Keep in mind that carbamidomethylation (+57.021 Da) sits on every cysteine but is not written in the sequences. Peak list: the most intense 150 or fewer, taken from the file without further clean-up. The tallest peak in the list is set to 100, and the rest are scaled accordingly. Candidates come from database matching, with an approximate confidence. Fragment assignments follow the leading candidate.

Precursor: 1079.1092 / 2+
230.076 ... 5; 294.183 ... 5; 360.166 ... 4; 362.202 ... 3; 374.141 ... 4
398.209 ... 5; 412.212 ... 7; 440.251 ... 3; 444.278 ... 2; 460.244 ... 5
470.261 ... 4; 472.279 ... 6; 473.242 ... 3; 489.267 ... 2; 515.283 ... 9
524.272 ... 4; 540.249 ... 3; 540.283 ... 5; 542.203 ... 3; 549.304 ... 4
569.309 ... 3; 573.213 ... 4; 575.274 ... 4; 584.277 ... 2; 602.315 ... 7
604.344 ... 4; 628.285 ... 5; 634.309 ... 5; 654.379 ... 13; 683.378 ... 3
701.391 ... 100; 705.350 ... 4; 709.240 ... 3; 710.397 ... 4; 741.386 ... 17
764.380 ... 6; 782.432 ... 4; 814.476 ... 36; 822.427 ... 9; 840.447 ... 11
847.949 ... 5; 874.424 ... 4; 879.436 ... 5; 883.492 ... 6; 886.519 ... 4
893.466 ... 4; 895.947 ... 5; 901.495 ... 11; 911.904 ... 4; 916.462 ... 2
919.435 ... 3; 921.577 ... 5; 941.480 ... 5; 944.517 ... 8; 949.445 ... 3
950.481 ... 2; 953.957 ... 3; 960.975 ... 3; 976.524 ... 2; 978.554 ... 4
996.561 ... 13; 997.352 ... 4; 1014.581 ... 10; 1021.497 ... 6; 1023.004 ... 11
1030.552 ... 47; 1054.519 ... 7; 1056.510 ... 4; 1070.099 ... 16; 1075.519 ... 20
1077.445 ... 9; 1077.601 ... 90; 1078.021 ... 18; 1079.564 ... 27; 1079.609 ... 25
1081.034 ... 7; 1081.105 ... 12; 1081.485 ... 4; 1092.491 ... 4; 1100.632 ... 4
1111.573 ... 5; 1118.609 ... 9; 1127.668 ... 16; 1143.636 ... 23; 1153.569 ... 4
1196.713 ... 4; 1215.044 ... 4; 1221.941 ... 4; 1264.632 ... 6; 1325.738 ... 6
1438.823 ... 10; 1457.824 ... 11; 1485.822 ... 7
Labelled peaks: 701.391 = y6, 1030.552 = y9, 814.476 = y7, 1143.636 = y10, 1127.668 = b11, 1070.099 = p-H2O 2+, 996.561 = b10-H2O, 654.379 = b7-H2O, 901.495 = b9, 1014.581 = b10, 1438.823 = b14-H2O, 1485.822 = y13, 472.279 = b5, 1325.738 = b13-H2O, 883.492 = b9-H2O, 782.432 = b8-H2O, 604.344 = y5, 683.378 = y6-H2O, 444.278 = a5
Candidate: SSALLTVQTLLSELPSLQTR 90%
Mods: none
Chemical formula: C94H165N25O32
Precursor mass error: -0.6 ppm
Intensity explained: 38%
Backbone bonds with an ion: 8 of 19
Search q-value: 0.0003
Protein: Sorting nexin 2A (SNX2A, Q8L5Z7)
Protein's organism: Arabidopsis thaliana
Observed mass: 2156.204 Da
Order not fixed by the main ion series: S1-L5, T6-V7, Q8-T9, S12-E13, S16-R20
Another precursor seems to contribute: VLDNGEIEGIAALVSSLDSAGK [z=2] - 362.202 = y4, 764.380 = y8, 976.524 = y10, 1118.609 = y12

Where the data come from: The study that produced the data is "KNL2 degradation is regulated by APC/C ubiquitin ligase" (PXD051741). In terms of species, the sample is from Arabidopsis thaliana. The sample: extract: IgG bead affinity purification, in-gel tryptic digest. Proteins were digested with trypsin. Instrument of acquisition: maXis.